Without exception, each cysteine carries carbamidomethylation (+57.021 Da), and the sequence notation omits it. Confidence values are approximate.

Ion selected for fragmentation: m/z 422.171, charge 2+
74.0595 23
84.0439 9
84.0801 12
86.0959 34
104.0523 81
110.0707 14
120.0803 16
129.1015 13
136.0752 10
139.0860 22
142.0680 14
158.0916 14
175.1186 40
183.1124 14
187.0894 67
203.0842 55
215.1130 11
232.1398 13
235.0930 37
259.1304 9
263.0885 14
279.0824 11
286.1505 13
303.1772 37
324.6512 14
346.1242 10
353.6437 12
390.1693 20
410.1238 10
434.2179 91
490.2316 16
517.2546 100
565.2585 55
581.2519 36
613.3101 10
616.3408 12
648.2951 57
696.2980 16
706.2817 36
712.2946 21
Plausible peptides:
  M(+15.99)MMMAGR, 40%
  MMM(+15.99)MAGR, 40%
  MM(+15.99)MMAGR, 15%
These differ only in where the modification sits.
Source protein: ADP/ATP translocase (TGME49_249900, A0A125YLS6) | Residues: 255-261 | Precursor neutral mass: 842.327 Da
Explained peaks under the best match: 104.0523 -> Imm-M | 158.0916 -> y(1)-NH3 | 175.1186 -> y(1) | 215.1130 -> y(2)-NH3 | 232.1398 -> y(2) | 279.0824 -> b(2) | 286.1505 -> y(3)-NH3 | 303.1772 -> y(3) | 346.1242 -> b(3)-CH4SO | 390.1693 -> p-CH4SO++ | 410.1238 -> b(3) | 434.2179 -> y(4) | 565.2585 -> y(5) | 696.2980 -> y(6)

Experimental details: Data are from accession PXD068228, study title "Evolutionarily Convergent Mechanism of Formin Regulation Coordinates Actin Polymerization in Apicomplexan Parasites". Sample from Toxoplasma gondii ME49. The sample: strain: ME49; extract: in-gel tryptic digest. Proteins were digested with trypsin. For these measurements the instrument was Orbitrap Eclipse.